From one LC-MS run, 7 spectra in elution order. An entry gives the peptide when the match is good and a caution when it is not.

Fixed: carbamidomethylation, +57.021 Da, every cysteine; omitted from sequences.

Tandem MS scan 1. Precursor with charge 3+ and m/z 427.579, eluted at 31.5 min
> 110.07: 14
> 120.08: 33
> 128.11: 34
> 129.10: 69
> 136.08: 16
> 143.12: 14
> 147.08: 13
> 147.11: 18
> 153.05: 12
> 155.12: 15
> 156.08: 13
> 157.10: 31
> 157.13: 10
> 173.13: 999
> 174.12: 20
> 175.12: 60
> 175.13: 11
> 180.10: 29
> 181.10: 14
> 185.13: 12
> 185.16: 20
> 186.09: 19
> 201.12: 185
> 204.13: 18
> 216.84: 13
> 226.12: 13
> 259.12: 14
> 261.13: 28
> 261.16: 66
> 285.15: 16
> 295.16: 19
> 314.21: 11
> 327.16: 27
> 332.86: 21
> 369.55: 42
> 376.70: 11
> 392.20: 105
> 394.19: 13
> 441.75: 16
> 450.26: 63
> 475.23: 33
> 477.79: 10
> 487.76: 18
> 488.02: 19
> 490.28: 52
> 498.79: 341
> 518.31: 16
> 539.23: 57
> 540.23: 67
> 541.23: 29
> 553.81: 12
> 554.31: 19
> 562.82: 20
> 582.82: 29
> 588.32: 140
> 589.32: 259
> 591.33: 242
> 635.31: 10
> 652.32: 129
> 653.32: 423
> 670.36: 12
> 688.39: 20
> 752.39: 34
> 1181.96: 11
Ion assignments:
ion	m/z
immonium F	120.08
a2	129.10
b2	157.10
y1	175.12
b3	285.15
y8(3+)	332.86
y7-NH3(2+)	441.75
y7(2+)	450.26
y8-NH3(2+)	490.28
y8(2+)	498.79
y4	518.31
b10(2+)	553.81
y9-NH3(2+)	554.31
y9(2+)	562.82
y10-NH3(2+)	582.82
y10(2+)	591.33
First choice: VGQPPQRPFVR (prob. 90%)
PTMs: none; Calculated monoisotopic mass: 1279.7149 Da; Cleavages seen: 6 of 10; Organism: Phaffia rhodozyma
Likely interfering peptide: TVLM(+15.99)MGGK, 2+, precursor 426.72. Ions: y1 147.11, b2 201.12, y2 204.13, y3 261.16, b3 314.21, y4 392.20, y5 539.23, y6 652.32

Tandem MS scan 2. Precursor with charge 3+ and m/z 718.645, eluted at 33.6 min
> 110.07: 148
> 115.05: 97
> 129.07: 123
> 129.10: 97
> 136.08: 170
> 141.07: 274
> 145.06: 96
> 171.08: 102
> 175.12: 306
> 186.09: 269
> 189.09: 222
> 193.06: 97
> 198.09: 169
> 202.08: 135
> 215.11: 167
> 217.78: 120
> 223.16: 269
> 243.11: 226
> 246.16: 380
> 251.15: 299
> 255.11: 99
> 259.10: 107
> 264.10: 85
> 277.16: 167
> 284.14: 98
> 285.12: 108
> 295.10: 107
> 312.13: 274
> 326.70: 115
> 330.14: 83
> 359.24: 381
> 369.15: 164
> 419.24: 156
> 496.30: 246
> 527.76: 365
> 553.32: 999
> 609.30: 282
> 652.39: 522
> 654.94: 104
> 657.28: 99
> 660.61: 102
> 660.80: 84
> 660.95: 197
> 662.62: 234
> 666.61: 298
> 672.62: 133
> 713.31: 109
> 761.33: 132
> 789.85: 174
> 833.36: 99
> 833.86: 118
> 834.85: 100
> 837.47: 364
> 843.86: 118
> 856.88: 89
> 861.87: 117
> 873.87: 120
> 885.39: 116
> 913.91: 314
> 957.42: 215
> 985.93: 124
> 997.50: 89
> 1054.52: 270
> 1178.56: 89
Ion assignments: none
First choice: none found

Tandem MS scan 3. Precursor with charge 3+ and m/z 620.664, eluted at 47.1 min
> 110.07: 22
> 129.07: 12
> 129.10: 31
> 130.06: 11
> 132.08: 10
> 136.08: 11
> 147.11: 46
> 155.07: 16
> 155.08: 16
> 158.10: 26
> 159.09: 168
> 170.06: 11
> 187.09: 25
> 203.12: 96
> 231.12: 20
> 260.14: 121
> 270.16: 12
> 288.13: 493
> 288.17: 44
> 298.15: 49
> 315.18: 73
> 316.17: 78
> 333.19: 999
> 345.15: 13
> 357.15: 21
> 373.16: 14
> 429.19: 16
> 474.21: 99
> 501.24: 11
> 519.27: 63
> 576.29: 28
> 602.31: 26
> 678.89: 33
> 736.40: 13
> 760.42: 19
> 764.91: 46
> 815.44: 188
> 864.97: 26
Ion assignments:
ion	m/z
a2	203.12
b2	231.12
y11(2+)	678.89
y12(2+)	736.40
y13(2+)	764.91
y14(2+)	815.44
y15(2+)	864.97
First choice: MVTGDQLAIAK(+114.04)ETGRR (prob. 90%)
PTMs: a diglycine remnant of ubiquitin on K11; Calculated monoisotopic mass: 1858.9683 Da; Cleavages seen: 5 of 15

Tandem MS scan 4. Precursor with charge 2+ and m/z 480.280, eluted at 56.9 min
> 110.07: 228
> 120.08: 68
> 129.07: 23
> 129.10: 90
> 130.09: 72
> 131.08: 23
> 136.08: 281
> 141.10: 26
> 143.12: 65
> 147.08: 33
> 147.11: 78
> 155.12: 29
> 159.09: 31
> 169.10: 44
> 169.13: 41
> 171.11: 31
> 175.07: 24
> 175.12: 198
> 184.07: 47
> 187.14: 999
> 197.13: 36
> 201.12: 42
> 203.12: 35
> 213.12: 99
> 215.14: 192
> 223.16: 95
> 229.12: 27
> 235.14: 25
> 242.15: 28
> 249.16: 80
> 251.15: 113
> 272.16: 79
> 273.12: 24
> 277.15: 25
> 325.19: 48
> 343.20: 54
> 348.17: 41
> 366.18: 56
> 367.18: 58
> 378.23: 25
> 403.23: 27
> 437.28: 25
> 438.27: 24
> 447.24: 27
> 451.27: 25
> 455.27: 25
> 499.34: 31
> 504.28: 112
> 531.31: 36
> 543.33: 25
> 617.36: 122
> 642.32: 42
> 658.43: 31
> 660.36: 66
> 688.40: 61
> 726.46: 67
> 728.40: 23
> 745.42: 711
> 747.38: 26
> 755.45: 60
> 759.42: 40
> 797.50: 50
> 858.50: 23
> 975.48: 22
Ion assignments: none
First choice: no reliable match
Some peaks fit a peptide that may have been co-isolated: HLDLYANIRPVK, 3+, precursor 480.28. Ions: y1 147.11, b2 251.15, b3 366.18, y4 499.34, b5 642.32, y6 726.46, y7 797.50

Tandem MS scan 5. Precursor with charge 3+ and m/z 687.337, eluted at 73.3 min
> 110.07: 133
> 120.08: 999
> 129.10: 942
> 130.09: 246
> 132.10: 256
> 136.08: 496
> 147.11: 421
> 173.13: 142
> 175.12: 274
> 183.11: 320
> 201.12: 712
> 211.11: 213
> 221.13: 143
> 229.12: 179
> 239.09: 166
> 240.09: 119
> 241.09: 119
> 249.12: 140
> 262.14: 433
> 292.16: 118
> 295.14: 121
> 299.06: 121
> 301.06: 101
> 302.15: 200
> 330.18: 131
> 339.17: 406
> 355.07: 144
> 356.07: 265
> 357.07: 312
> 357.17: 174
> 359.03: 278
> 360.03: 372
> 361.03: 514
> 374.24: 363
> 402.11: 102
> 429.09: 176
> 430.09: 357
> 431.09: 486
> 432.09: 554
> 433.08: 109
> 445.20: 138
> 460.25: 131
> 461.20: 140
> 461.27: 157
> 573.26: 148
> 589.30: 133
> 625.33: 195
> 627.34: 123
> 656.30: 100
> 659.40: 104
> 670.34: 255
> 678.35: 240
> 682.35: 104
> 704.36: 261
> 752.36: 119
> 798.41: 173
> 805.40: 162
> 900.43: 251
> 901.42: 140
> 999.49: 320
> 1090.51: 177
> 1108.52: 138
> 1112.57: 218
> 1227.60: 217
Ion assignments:
ion	m/z
immonium F	120.08
y1	132.10
immonium Y	136.08
a2	201.12
b2-H2O	211.11
b2	229.12
b3-H2O	339.17
b3	357.17
y2	374.24
internal-DSK(+114.04)	445.20
internal-YKPA	460.25
internal-PAYE	461.20
y3	461.27
y6	704.36
b7-H2O	798.41
y7	805.40
b9-H2O	1090.51
b9	1108.52
First choice: EVQYKPAYEFTGADSK(+114.04)L (prob. 95%)
PTMs: a diglycine remnant of ubiquitin on K16; Calculated monoisotopic mass: 2058.9898 Da; Cleavages seen: 8 of 16; Organism: Phaffia rhodozyma

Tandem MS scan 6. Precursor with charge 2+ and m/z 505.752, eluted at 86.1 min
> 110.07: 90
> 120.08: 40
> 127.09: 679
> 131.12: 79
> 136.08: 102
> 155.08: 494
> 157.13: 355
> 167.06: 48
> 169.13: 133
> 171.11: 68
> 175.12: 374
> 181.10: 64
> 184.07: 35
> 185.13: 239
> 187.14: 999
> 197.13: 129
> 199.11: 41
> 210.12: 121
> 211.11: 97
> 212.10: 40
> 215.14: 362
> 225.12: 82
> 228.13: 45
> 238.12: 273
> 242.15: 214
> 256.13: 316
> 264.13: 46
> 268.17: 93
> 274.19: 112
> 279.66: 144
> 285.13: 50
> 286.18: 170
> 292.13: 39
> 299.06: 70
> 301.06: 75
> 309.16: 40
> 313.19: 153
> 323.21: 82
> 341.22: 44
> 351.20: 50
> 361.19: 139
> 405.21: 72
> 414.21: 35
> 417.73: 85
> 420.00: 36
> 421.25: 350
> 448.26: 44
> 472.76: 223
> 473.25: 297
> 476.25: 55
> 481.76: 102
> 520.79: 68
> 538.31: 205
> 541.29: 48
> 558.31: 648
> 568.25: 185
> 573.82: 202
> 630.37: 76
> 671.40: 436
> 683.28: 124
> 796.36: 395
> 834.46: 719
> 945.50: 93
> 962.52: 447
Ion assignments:
ion	m/z
immonium F	120.08
y1	175.12
a2	187.14
b2-H2O	197.13
b2	215.14
y4	568.25
y5	683.28
y6	796.36
First choice: TILDMFDR (prob. 75%)
Likely interfering peptide: GPTLALQYLHFVR, 3+, precursor 505.62. Ions: b2 155.08, b3 256.13, y2 274.19, y3 421.25, y4 558.31, y5 671.40, y6 834.46, y7 962.52

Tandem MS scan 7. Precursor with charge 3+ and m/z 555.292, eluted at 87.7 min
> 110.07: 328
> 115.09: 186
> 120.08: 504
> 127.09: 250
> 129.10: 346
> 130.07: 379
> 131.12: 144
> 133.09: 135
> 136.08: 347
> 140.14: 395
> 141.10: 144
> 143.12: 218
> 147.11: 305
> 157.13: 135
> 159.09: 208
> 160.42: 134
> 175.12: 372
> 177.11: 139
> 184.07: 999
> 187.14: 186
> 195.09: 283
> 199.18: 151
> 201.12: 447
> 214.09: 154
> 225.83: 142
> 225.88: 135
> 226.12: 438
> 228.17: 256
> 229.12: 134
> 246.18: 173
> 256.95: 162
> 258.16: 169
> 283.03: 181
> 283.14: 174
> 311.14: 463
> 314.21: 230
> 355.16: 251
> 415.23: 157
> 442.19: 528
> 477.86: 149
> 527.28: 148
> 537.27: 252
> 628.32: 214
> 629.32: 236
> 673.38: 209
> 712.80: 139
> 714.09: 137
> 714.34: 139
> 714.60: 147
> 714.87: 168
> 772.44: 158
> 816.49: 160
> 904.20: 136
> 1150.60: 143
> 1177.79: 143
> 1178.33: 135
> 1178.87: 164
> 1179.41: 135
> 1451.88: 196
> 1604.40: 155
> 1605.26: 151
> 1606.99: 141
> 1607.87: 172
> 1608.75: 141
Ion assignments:
ion	m/z
immonium H	110.07
immonium F	120.08
immonium Y	136.08
immonium W	159.09
y1	175.12
a2	258.16
y5	673.38
y6	772.44
y10	1150.60
First choice: VWDLTGGYVTHLFR (prob. 50%)

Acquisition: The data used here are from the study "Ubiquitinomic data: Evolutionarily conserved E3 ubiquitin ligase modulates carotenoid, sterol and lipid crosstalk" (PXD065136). Origin (species): Phaffia rhodozyma. The study asks how the E3 ubiquitin ligase PTR1 regulates carotenoid, sterol and lipid metabolism in the astaxanthin-producing yeast Xanthophyllomyces dendrorhous. Ubiquitinated peptides from wild-type strain CBS 6938 cells were compared with those from a PTR1-disrupted mutant. The sample: strain: CBS 6938; genotype: wild type; material: cells; time: 12 h culture; extract: K-ε-GG ubiquitin remnant peptide enrichment. The protease used was trypsin. Instrument and fragmentation method: Q Exactive HF-X, HCD.